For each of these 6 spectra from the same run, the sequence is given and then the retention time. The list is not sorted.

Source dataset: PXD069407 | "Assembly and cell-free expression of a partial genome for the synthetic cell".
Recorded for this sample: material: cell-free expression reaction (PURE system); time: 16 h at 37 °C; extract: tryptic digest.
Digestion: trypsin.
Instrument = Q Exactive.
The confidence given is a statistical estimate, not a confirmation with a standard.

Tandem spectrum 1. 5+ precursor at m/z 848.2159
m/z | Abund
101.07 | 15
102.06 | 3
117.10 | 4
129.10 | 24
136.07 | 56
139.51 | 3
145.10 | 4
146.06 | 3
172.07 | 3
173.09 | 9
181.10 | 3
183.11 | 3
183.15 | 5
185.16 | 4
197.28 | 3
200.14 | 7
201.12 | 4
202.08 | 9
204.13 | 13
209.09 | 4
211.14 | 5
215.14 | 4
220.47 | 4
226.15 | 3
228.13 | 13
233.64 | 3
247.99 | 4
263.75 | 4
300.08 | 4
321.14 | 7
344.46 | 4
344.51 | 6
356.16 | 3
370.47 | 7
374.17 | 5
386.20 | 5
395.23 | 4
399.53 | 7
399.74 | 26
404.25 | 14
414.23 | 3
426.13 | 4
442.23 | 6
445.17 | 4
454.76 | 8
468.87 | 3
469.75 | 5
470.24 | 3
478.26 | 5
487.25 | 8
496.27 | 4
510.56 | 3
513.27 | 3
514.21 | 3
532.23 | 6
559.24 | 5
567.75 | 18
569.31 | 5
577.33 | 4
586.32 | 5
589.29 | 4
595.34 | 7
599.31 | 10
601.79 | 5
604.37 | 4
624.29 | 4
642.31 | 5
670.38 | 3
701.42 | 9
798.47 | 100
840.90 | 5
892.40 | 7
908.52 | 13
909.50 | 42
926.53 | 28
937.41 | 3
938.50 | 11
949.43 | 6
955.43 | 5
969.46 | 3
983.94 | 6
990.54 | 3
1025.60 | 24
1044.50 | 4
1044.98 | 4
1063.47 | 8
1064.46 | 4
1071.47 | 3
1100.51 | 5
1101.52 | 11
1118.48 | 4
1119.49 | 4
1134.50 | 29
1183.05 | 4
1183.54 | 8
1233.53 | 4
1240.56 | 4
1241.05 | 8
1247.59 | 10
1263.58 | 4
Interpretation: KPTDAESYGNAIYIANHQNNYDM(ox)VTASNIVQPPTVTVGK
Certainty: very strong
Alternative assignments: none close
Identified fragments:
  204.13 y2
  404.25 y4
  604.37 y6
  701.42 y7
  798.47 y8
  399.74 y8++
  926.53 y9
  1025.60 y10
  670.38 y13++
  226.15 b2
  442.23 b4
  513.27 b5
  642.31 b6
  892.40 b8
  949.43 b9
  1063.47 b10
  532.23 b10++
  1134.50 b11
  567.75 b11++
  1247.59 b12
  624.29 b12++
  1044.50 b19++
  1101.52 b20++
  1183.05 b21++
  1240.56 b22++
  129.10 y1-H2O
  908.52 y9-H2O
  909.50 y9-NH3
  454.76 y9-H2O++
  559.24 b11-NH3++
  414.23 a4
  145.10 internal-TA-CO
  172.07 internal-GN
  173.09 internal-TA
  183.11 internal-VT-H2O
  200.14 internal-NI-CO
  201.12 internal-VT
  202.08 internal-SN
  228.13 internal-NI
  374.17 internal-TASN
  386.20 internal-ASNI
  395.23 internal-PPTV
  426.13 internal-YDM(ox)
  514.21 internal-PTDAE
  595.34 internal-PPTVTV
  101.07 imm(Q)
  102.06 imm(E)
  136.07 imm(Y)
  1183.54 b21++ M+1
  1241.05 b22++ M+1
RT (min): 96.5

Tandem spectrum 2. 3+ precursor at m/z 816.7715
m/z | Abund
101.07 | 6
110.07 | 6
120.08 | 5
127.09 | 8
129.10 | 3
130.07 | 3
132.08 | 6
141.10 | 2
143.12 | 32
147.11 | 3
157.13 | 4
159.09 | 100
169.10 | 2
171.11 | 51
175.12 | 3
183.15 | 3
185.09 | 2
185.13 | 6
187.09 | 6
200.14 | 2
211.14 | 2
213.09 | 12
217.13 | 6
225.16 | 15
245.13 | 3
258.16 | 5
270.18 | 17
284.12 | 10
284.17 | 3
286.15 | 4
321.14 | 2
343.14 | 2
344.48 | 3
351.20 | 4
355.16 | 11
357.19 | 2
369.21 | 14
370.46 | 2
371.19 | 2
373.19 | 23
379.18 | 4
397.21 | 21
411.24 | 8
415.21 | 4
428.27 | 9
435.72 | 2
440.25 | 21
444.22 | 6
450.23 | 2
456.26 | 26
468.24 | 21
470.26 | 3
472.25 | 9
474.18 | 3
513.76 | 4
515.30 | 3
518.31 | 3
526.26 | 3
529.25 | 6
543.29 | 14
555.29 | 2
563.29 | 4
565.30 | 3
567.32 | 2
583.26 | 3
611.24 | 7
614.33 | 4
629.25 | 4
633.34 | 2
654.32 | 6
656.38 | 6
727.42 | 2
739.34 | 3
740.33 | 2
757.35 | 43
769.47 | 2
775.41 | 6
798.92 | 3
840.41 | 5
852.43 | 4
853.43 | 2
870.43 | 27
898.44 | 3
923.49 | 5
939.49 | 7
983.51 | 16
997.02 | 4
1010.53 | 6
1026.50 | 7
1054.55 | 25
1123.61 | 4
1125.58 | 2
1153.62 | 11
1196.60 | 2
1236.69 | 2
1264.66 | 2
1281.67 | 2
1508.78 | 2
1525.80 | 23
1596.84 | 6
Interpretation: GIVWPDAIAPFQVAILPMNMHK
Certainty: very strong
Alternative assignments: none close
Identified fragments:
  147.11 y1
  284.17 y2
  415.21 y3
  529.25 y4
  757.35 y6
  379.18 y6++
  870.43 y7
  435.72 y7++
  983.51 y8
  1054.55 y9
  1153.62 y10
  1281.67 y11
  1525.80 y13
  1596.84 y14
  798.92 y14++
  997.02 y18++
  171.11 b2
  270.18 b3
  456.26 b4
  923.49 b9
  129.10 y1-H2O
  740.33 y6-NH3
  1264.66 y11-NH3
  1508.78 y13-NH3
  939.49 y17-H2O++
  143.12 a2
  428.27 a4
  141.10 internal-AP-CO
  157.13 internal-AI-CO
  169.10 internal-AP
  183.15 internal-LP-CO
  185.09 internal-PD-CO
  185.13 internal-AI
  211.14 internal-LP
  213.09 internal-PD
  217.13 internal-PF-CO
  245.13 internal-PF
  258.16 internal-VW-CO
  284.12 internal-PDA
  286.15 internal-VW
  343.14 internal-PMN
  371.19 internal-DAIA
  373.19 internal-PFQ
  397.21 internal-PDAI
  468.24 internal-PDAIA
  472.25 internal-PFQV
  474.18 internal-PMNM
  543.29 internal-PFQVA
  565.30 internal-PDAIAP
  611.24 internal-PMNMH
  656.38 internal-PFQVAI
  101.07 imm(Q)
  110.07 imm(H)
  120.08 imm(F)
  159.09 imm(W)
RT (min): 114.6

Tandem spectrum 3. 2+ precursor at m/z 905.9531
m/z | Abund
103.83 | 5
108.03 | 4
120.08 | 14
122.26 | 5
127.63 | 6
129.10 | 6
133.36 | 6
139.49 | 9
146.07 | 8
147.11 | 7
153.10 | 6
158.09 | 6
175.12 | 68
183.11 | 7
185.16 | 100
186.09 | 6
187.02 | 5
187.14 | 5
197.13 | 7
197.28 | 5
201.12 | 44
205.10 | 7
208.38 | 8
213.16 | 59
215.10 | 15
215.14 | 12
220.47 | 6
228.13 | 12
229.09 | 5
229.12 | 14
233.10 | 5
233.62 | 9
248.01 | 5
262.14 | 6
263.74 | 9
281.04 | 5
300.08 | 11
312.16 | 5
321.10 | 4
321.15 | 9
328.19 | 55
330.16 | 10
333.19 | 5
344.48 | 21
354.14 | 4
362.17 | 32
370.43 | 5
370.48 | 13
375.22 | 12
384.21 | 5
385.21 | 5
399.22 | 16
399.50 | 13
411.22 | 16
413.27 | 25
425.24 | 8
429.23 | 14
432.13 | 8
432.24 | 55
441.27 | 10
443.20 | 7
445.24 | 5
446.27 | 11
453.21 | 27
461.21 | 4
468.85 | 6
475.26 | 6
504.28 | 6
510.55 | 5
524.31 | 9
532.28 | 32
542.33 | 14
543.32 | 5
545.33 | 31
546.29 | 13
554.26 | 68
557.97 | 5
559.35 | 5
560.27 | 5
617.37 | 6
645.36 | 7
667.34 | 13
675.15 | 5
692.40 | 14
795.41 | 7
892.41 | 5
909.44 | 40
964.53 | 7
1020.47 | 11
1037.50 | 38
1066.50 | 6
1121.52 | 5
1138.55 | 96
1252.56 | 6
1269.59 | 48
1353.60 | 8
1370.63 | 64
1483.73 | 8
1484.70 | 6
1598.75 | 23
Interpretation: LVDITMTQNQITYDR
Certainty: very strong
Alternative assignments: none close
Identified fragments:
  175.12 y1
  453.21 y3
  554.26 y4
  667.34 y5
  909.44 y7
  1037.50 y8
  1138.55 y9
  1269.59 y10
  1370.63 y11
  1483.73 y12
  1598.75 y13
  213.16 b2
  328.19 b3
  441.27 b4
  158.09 y1-NH3
  892.41 y7-NH3
  1020.47 y8-NH3
  1121.52 y9-NH3
  1252.56 y10-NH3
  1353.60 y11-NH3
  524.31 b5-H2O
  185.16 a2
  413.27 a4
  187.14 internal-IT-CO
  197.13 internal-IT-H2O
  201.12 internal-DI-CO
  205.10 internal-TM-CO
  215.10 internal-VD
  215.14 internal-IT
  229.12 internal-DI
  233.10 internal-TM
  312.16 internal-DIT-H2O
  330.16 internal-DIT
  429.23 internal-VDIT
  461.21 internal-DITM
RT (min): 91.6

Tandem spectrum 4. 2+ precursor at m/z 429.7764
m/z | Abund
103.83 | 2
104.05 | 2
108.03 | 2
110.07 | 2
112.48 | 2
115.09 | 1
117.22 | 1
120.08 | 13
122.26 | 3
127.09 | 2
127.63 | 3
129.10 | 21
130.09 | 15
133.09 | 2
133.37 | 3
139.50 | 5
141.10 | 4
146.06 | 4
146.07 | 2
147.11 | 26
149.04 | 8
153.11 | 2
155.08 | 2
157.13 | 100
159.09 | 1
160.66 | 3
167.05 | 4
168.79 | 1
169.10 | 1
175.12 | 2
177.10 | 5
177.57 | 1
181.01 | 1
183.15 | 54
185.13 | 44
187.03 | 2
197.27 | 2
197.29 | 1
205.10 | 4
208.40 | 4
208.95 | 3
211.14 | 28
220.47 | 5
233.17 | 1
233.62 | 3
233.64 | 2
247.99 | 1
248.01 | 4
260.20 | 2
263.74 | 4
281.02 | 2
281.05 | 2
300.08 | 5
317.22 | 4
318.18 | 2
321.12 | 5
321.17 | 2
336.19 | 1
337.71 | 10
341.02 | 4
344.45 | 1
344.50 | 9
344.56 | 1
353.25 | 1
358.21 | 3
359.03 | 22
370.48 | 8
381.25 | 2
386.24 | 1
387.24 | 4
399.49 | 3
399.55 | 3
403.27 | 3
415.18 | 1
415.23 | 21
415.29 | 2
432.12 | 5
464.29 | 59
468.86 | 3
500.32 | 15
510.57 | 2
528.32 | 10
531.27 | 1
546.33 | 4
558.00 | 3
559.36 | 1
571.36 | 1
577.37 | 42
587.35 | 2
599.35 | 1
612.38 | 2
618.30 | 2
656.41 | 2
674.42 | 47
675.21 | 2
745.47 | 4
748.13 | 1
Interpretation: LAPLFGLK
Certainty: very strong
Alternative assignments: none close
Identified fragments:
  147.11 y1
  260.20 y2
  317.22 y3
  464.29 y4
  577.37 y5
  674.42 y6
  337.71 y6++
  745.47 y7
  185.13 b2
  599.35 b6
  129.10 y1-H2O
  130.09 y1-NH3
  157.13 a2
  571.36 a6
  141.10 internal-AP-CO
  169.10 internal-AP
  177.10 internal-FG-CO
  183.15 internal-PL-CO
  205.10 internal-FG
  211.14 internal-PL
  318.18 internal-LFG
  358.21 internal-PLF
  415.23 internal-PLFG
  528.32 internal-PLFGL
  120.08 imm(F)
RT (min): 100.8

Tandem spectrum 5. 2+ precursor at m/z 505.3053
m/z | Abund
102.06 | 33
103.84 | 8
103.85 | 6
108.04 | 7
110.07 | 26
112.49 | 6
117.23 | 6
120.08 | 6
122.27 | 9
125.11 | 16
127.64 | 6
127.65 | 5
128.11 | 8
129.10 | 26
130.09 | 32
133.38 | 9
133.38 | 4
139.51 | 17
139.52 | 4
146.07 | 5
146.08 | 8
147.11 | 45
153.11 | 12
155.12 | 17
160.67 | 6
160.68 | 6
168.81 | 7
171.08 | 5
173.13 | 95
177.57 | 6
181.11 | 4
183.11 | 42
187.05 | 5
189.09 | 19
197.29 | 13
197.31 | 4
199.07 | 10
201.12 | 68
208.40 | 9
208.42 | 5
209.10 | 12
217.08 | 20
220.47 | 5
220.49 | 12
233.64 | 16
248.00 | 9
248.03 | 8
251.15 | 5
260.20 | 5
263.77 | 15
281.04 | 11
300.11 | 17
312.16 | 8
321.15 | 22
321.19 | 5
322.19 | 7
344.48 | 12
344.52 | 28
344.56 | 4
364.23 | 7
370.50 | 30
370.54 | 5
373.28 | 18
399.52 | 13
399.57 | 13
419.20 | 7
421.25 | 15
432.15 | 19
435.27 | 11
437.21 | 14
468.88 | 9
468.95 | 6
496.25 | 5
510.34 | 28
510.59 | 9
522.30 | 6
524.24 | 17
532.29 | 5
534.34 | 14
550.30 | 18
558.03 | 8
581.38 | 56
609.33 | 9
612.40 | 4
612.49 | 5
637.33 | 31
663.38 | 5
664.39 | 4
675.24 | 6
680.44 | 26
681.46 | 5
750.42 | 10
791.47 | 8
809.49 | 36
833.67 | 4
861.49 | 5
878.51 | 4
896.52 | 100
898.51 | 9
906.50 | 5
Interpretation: LSEVAHLLK
Certainty: very strong
Alternative assignments: none close
Identified fragments:
  147.11 y1
  260.20 y2
  373.28 y3
  510.34 y4
  581.38 y5
  680.44 y6
  809.49 y7
  896.52 y8
  201.12 b2
  637.33 b6
  750.42 b7
  129.10 y1-H2O
  130.09 y1-NH3
  791.47 y7-H2O
  878.51 y8-H2O
  183.11 b2-H2O
  312.16 b3-H2O
  173.13 a2
  609.33 a6
  181.11 internal-AH-CO
  189.09 internal-SE-CO
  199.07 internal-SE-H2O
  209.10 internal-AH
  217.08 internal-SE
  251.15 internal-HL
  322.19 internal-AHL
  364.23 internal-HLL
  421.25 internal-VAHL
  435.27 internal-AHLL
  102.06 imm(E)
  110.07 imm(H)
RT (min): 65.8

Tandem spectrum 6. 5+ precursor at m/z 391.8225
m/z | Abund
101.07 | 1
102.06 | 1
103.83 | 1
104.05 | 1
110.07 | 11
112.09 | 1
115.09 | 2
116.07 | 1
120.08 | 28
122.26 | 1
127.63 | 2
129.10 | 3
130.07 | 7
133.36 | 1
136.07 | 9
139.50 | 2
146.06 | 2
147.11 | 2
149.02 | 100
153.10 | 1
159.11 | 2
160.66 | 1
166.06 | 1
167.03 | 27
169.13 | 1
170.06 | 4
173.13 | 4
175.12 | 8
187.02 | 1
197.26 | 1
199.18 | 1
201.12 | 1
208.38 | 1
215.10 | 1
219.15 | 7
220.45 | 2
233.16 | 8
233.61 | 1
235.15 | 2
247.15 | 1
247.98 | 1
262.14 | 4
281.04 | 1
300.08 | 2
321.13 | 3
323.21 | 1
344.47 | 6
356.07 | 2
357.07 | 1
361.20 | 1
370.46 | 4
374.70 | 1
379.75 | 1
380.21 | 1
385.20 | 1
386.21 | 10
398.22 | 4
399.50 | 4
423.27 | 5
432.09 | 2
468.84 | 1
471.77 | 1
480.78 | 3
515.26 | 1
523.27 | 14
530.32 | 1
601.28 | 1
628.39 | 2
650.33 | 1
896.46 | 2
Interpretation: VFQTHSPVVDSISVKRR
Certainty: very strong
Alternative assignments: none close
Identified fragments:
  175.12 y1
  323.21 y5++
  379.75 y6++
  423.27 y7++
  480.78 y8++
  530.32 y9++
  628.39 y11++
  247.15 b2
  896.46 b8
  471.77 y8-H2O++
  219.15 a2
  101.07 imm(Q)
  110.07 imm(H)
  112.09 imm(R-NH3)
  120.08 imm(F)
RT (min): 60.7